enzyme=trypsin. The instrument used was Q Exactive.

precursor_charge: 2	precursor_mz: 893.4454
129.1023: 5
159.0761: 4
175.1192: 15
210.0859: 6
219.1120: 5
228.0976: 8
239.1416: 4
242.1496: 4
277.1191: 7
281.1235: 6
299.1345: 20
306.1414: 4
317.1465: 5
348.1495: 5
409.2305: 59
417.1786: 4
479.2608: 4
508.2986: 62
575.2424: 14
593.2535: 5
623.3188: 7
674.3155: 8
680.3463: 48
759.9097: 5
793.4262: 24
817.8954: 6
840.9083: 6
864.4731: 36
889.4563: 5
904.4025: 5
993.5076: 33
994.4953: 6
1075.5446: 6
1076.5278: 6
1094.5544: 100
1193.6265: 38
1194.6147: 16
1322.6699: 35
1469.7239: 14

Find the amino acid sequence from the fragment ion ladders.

In neutral form, the 2+ precursor at m/z 893.4454 has a mass of 1784.876 Da.

For the y series, read from the C-terminus and start from water plus a proton (19.018):
y1 175.1192: +156.1014 = R
y3 409.2305: +234.1113 = a gap, perhaps A + Y, or F + S, or H + P
y4 508.2986: +99.0681 = V
y5 623.3188: +115.0202 = D
y6 680.3463: +57.0275 = G
y7 793.4262: +113.0799 = L/I
y8 864.4731: +71.0469 = A
y9 993.5076: +129.0345 = E
y10 1094.5544: +101.0468 = T
y11 1193.6265: +99.0721 = V
y12 1322.6699: +129.0434 = E
y13 1469.7239: +147.0540 = F
Final y -> MH+: 316.16 = a stretch of undetermined residues

b ladder as read from the N-terminus, with a proton (1.007) as the base:
b2 159.0761: +158.0688 = a gap, perhaps A + S, or G + T
b4 317.1465: +158.0704 = a gap, perhaps A + S, or G + T
b6 593.2535: +276.1070 = a gap, perhaps E + F

So far the sequence reads [gap 158.0688][gap 158.0704]FEVTEALGDV[gap 234.1113]R, with masses in place of the unread parts. Read L as L or I.

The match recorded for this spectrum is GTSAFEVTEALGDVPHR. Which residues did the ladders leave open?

GT accounts for the 158.0688 gap (calc. 158.069).
SA accounts for the 158.0704 gap (calc. 158.069).
PH accounts for the 234.1113 gap (calc. 234.112).
Total: 1784.869 Da calculated, 1784.876 Da from the precursor.

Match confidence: 99%
Fragment annotation:
159.08	b(2)
175.12	y(1)
219.11	int. AF
228.10	b(3)-H2O
242.15	int. ALG
277.12	int. FE
299.13	b(4)-H2O
317.15	b(4)
409.23	y(3)
508.30	y(4)
575.24	b(6)-H2O
593.25	b(6)
623.32	y(5)
674.32	b(7)-H2O
680.35	y(6)
793.43	y(7)
864.47	y(8)
904.40	b(9)-H2O
993.51	y(9)
1094.55	y(10)
1193.63	y(11)
1322.67	y(12)
1469.72	y(13)